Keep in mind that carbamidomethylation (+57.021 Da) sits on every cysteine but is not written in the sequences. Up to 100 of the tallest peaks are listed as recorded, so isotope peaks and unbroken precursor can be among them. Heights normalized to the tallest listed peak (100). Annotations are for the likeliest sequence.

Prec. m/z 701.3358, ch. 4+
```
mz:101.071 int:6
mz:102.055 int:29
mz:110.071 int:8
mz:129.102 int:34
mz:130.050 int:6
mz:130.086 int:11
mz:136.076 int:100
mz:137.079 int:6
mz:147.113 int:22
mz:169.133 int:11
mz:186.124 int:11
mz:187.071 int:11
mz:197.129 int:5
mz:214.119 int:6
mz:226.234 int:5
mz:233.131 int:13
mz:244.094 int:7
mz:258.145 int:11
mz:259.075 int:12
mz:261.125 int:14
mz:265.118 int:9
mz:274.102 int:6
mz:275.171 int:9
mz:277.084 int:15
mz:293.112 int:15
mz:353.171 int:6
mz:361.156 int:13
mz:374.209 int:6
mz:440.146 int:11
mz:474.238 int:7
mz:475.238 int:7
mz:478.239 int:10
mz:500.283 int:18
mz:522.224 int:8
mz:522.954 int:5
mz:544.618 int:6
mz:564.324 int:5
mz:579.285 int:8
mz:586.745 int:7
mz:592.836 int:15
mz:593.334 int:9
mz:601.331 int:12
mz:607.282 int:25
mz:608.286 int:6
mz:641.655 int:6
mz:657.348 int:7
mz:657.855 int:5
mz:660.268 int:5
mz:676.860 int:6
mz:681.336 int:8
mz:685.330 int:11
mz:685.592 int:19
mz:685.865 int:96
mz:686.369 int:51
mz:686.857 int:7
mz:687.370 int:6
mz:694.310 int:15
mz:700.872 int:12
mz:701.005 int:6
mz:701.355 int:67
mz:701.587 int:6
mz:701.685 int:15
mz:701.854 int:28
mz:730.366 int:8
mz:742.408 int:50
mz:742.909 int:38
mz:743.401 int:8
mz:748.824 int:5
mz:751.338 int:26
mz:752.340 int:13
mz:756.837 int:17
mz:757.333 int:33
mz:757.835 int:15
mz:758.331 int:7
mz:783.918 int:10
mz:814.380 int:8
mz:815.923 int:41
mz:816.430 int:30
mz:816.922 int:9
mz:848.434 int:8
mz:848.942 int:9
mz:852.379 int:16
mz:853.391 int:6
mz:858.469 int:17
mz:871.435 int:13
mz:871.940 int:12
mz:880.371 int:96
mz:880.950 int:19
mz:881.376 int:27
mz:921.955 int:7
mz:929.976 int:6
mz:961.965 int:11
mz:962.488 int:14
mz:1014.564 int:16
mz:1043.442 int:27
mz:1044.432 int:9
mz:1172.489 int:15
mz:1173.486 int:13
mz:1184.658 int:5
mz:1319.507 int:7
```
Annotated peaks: 147.113 is y1, 275.171 is y2, 500.283 is y4, 601.331 is y5, 730.366 is y6, 858.469 is y7, 1014.564 is y9, 564.324 is y10++, 1184.658 is y11, 592.836 is y11++, 657.348 is y12++, 685.865 is y13++, 742.408 is y14++, 815.923 is y15++, 961.965 is y17++, 641.655 is y17+++, 478.239 is b4, 607.282 is b5, 694.310 is b6, 751.338 is b7, 880.371 is b8, 1043.442 is b9, 522.224 is b9++, 1172.489 is b10, 586.745 is b10++, 1319.507 is b11, 660.268 is b11++, 129.102 is y1-H2O, 130.086 is y1-NH3, 258.145 is y2-NH3, 676.860 is y13-H2O++, 871.435 is y16-H2O++, 929.976 is y17-CH4SO++, 579.285 is a5, 852.379 is a8, 187.071 is internal-GE, 233.131 is internal-M[Oxidation]L-CO, 244.094 is internal-GEG, 259.075 is internal-EM[Oxidation]-H2O, 261.125 is internal-M[Oxidation]L, 265.118 is internal-YE-CO, 274.102 is internal-ESG, 277.084 is internal-EM[Oxidation], 293.112 is internal-YE, 440.146 is internal-YEM[Oxidation], 101.071 is imm. Q, 102.055 is imm. E, 136.076 is imm. Y, 137.079 is imm. Y isotope, 593.334 is y11++ isotope, 608.286 is b5 isotope, 657.855 is y12++ isotope, 686.369 is y13++ isotope, 742.909 is y14++ isotope, 752.340 is b7 isotope, 816.430 is y15++ isotope, 871.940 is y16-H2O++ isotope, 881.376 is b8 isotope, 1173.486 is b10 isotope
Call: RTGYESGEYEM[Oxidation]LGEGLGVKETPQQK
Confidence in the match: secure, 99%
Not ruled out: -
Molecular formula: C119H188N32O44S | Explained intensity: 71% | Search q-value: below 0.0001 | Source protein: Dynactin subunit 2 (DCTN2, Q13561) | Taxon: Homo sapiens | Neutral mass: 2801.314 Da | Order not fixed by the main ion series: R1-Y4, G17-V18, P22-Q23

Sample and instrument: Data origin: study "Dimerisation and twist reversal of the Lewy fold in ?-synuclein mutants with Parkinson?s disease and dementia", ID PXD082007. The sample was taken from Homo sapiens. Conditions of this sample: material: brain; extract: sarkosyl-insoluble fraction; clinical group: Parkinson's disease; method: label-free LC-MS/MS, Q Exactive Plus. Digestion protease: trypsin. Fragmentation by HCD.